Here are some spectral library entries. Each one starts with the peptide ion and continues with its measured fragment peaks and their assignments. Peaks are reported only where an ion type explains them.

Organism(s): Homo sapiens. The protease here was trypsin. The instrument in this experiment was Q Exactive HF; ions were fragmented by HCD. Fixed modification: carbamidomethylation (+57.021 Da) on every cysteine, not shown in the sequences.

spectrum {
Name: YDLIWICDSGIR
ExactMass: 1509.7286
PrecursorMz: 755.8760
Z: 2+
m/e  I  Ion
1006.478  999  y8
392.181  555  b3
279.097  520  b2
820.397  433  y7
707.314  360  y6
136.076  337  Imm-Y
175.119  187  y1
1119.562  181  y9
159.091  127  Imm-W
}
Estimated probability: 99%

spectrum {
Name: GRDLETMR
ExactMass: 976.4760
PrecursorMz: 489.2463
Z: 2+
m/e  I  Ion
175.119  999  y1
480.237  350  precursor-H2O++
764.367  266  y6
672.320  230  b6
407.202  220  y3
158.091  217  y1-NH3
649.321  203  y5
571.275  199  b5
803.358  193  b7
329.154  162  b3
536.243  161  y4
197.102  144  b2-NH3
452.214  93  y7-NH3++
}
Estimated probability: 99%

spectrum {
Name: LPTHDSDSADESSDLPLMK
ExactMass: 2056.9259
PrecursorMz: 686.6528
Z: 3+
m/e  I  Ion
488.290  999  y4
129.103  616  y1-H2O
890.468  594  y8
803.437  468  y7
1039.427  451  b10
601.379  428  y5
147.113  388  y1
520.222  294  b10++
924.406  262  b9
278.153  259  y2
716.400  240  y6
183.149  230  a2
211.144  225  b2
1019.508  200  y9
1168.465  160  b11
853.367  159  b8
130.087  156  y1-NH3
766.339  149  b7
646.807  146  y12++
564.278  132  b5
653.256  126  internal PTHDSD
}
Estimated probability: 99%

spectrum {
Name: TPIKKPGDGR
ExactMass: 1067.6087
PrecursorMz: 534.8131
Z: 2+
m/e  I  Ion
501.241  999  y5
232.140  762  y2
757.429  453  y7
525.807  421  precursor-H2O++
629.336  403  y6
484.288  276  y9++
199.108  237  b2
312.192  228  b3
870.518  192  y8
171.113  175  a2
837.483  169  b8
440.287  163  b4
379.223  136  y7++
568.381  129  b5
175.119  124  y1
257.198  109  internal KK
294.181  96  b3-H2O
242.187  96  internal IK
339.240  82  internal PIK
435.763  73  y8++
155.081  58  internal PG
211.145  39  internal PI
183.149  37  internal PI-CO
}
Estimated probability: 99%

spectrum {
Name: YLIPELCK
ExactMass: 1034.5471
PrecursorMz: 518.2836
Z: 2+
m/e  I  Ion
249.160  999  a2
646.323  993  y5
277.154  806  b2
136.076  614  Imm-Y
147.113  343  y1
129.102  294  y1-H2O
759.411  288  y6
307.143  280  y2
420.227  269  y3
340.187  165  internal IPE
323.665  152  y5++
130.086  144  y1-NH3
227.103  137  internal PE
549.271  121  y4
274.122  53  internal LC
872.496  47  y7
628.317  46  y5-H2O
}
Estimated probability: 99%